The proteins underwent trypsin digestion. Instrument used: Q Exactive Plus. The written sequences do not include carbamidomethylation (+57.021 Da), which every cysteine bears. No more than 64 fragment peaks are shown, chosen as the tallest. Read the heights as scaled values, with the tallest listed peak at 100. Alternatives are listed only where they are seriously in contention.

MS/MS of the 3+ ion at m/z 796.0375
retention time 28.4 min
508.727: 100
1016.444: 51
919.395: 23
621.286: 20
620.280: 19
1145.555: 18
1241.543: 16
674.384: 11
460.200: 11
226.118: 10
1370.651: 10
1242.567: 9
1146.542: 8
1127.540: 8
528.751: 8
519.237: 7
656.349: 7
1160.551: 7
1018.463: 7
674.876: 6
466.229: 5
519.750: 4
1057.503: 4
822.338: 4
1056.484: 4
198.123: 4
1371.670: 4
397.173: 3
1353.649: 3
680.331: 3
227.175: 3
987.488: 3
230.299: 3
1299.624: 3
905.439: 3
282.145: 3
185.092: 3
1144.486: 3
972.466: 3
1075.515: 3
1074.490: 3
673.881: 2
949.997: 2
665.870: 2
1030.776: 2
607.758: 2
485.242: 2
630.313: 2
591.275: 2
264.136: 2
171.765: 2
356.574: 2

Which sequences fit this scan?
SPPPSPPPTESAPGAPPSDTPSCR (confident)

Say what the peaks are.
519.237 (y(4)) | 620.280 (y(5)) | 822.338 (y(7)) | 919.395 (y(8)) | 460.200 (y(8)++) | 1016.444 (y(9)) | 508.727 (y(9)++) | 1144.486 (y(11)) | 1241.543 (y(12)) | 621.286 (y(12)++) | 185.092 (b(2)) | 282.145 (b(3)) | 466.229 (b(5)) | 987.488 (b(10)) | 1074.490 (b(11)) | 1145.555 (b(12)) | 1299.624 (b(14)) | 1370.651 (b(15)) | 264.136 (b(3)-H2O) | 1056.484 (b(11)-H2O) | 1127.540 (b(12)-H2O) | 226.118 (int. APG) | 397.173 (int. PPSD)

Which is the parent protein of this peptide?
subtilisin (TGGT1_204050, S7UVC6), residues 673 to 696.

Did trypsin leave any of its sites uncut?
No, none.